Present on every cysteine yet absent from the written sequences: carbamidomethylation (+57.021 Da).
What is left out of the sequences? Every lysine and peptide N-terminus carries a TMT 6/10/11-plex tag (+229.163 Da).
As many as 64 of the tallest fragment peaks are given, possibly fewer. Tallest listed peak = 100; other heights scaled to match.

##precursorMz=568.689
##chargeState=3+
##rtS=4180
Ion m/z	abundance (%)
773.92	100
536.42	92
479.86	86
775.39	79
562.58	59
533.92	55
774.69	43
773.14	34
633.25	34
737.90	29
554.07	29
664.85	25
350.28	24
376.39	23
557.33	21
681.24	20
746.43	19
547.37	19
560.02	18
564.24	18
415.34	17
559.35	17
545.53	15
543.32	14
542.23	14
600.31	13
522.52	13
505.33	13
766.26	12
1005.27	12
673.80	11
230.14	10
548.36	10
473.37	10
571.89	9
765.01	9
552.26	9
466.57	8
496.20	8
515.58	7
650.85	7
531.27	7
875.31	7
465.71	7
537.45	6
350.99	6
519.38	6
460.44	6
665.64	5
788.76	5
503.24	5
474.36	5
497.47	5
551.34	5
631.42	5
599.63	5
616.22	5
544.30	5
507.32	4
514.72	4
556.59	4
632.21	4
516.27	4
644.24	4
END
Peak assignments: 376.39 is y1+ +K; 505.33 is y2+ +E; 633.25 is y4+ +AG; 746.43 is y5+ +L; 350.99 is b2++ +LK; 415.34 is b3++ +E; 479.86 is b4++ +E; 536.42 is b5++ +L; 571.89 is b6++ +A; 600.31 is b7++ +G; 664.85 is b8++ +E
Best hit: LKEELAGEK (near certain)
Backbone bonds with an ion: 7 of 8; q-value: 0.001; Order not shown by the fragments: L1-K2

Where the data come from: The sample originates from Mus musculus. The digesting enzyme was trypsin. The spectra were recorded with CID fragmentation. Fragment masses are of low resolution, good to about 0.5 m/z.